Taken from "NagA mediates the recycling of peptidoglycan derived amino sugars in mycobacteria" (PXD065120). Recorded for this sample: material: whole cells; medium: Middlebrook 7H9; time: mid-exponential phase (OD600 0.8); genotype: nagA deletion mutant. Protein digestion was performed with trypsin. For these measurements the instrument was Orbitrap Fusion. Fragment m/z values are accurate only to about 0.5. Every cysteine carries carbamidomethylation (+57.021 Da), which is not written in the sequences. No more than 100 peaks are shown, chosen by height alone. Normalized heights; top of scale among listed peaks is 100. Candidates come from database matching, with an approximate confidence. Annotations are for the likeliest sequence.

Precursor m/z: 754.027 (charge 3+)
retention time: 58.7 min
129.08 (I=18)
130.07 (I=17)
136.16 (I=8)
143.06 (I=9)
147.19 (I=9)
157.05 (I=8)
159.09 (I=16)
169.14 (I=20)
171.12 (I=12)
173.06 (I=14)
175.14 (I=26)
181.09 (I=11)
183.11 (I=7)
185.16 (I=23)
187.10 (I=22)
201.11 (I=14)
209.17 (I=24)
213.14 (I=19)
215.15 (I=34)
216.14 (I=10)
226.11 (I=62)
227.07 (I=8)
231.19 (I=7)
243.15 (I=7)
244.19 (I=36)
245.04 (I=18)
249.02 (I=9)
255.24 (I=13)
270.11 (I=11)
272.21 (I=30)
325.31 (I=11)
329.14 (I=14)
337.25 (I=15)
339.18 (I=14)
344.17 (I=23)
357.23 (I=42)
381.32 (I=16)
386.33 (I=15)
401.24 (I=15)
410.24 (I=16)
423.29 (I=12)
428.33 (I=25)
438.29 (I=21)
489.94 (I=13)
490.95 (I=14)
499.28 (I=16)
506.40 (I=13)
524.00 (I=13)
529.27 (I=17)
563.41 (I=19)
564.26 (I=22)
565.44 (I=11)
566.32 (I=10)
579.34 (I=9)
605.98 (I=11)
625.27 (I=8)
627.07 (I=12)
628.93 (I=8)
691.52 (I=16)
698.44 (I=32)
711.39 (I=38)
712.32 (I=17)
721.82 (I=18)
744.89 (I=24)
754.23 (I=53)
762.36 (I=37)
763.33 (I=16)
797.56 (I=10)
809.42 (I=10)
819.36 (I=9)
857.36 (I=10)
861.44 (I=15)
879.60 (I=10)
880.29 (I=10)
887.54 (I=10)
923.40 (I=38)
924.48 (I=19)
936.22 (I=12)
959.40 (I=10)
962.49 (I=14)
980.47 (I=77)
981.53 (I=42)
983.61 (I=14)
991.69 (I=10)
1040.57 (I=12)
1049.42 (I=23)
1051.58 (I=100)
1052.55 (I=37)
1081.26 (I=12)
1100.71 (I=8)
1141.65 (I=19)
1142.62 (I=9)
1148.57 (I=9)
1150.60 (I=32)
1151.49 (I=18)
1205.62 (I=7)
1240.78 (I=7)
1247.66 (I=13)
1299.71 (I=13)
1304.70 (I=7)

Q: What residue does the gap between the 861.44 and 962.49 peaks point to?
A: Peak-to-peak difference 101.05; matches threonine (T), residue mass 101.05.

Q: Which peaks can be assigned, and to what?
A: 175.14 [y1] | 563.41 [y4] | 762.36 [y6] | 861.44 [y7] | 962.49 [y8] | 1205.62 [y10] | 1304.70 [y11] | 1081.26 [y18++] | 215.15 [b2] | 344.17 [b3] | 819.36 [b7] | 157.05 [y1-H2O] | 187.10 [a2] | 691.52 [y5 or b12-H2O++] | 763.33 [y6 M+1]

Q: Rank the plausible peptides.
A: VDEFEAQHVNETVAQLQM[Oxidation]R - 0.99

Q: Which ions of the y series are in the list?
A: y1, y4, y6, y7, y8, y10, y11 and y18.

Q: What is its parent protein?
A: Carbonic anhydrase (cynT, A0R566), residues 149 to 167.

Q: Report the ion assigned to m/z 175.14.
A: The signal at m/z 175.14 is annotated y1: the last residue (R), charge 1+.